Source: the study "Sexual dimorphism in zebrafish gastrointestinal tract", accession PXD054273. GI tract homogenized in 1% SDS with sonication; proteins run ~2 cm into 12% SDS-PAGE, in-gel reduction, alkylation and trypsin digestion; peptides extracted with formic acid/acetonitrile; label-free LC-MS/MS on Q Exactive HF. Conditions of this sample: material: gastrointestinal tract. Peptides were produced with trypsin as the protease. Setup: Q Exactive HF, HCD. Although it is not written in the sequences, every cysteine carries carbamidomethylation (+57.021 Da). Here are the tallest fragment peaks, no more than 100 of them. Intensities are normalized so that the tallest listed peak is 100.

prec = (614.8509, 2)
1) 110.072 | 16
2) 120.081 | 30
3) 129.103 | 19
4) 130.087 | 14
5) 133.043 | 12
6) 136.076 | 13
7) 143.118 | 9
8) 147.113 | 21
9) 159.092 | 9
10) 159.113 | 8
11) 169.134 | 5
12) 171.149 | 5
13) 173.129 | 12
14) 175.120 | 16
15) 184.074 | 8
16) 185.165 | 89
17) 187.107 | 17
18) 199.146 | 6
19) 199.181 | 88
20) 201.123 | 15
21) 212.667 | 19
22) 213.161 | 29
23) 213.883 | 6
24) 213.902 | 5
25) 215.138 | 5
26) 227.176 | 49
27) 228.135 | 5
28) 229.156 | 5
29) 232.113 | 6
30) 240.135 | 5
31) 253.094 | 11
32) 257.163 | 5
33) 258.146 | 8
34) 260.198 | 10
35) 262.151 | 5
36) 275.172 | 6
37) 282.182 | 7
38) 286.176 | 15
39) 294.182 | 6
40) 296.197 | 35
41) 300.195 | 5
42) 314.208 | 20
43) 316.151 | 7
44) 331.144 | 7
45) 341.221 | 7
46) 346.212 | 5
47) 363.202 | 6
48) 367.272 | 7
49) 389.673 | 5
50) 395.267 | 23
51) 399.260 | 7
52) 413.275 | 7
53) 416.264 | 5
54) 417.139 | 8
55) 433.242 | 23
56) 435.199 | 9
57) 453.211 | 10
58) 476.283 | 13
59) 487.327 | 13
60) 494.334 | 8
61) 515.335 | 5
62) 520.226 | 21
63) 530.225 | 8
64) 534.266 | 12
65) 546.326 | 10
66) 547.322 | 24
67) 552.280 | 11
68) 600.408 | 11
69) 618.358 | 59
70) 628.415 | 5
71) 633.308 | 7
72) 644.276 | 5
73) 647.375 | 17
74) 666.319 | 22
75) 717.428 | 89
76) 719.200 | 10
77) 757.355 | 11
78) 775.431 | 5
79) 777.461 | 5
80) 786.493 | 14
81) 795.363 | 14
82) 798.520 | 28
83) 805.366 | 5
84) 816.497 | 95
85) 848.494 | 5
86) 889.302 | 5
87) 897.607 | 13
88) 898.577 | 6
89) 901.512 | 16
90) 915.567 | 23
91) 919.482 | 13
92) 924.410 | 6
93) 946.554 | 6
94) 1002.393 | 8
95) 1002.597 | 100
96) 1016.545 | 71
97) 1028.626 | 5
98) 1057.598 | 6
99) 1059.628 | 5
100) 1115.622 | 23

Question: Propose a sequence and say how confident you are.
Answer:
* IVDDWLNLLK (0.99)

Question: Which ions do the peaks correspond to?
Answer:
129.103	y1-H2O
130.087	y1-NH3
147.113	y1
159.092	imm W
185.165	a2
213.161	b2
260.198	y2
300.195	a3
487.327	y4
600.408	y5
786.493	y6
901.512	y7
1016.545	y8
1115.622	y9
Probably co-isolated: LLSVVVAALTSR, 2+, precursor 614.89. Ions: y1 175.120, b2 227.176, y2 262.151, b3 314.208, y3 363.202, b4 413.275, y4 476.283, y5 547.322, y6 618.358, y7 717.428, y8 816.497, y9 915.567, y10 1002.597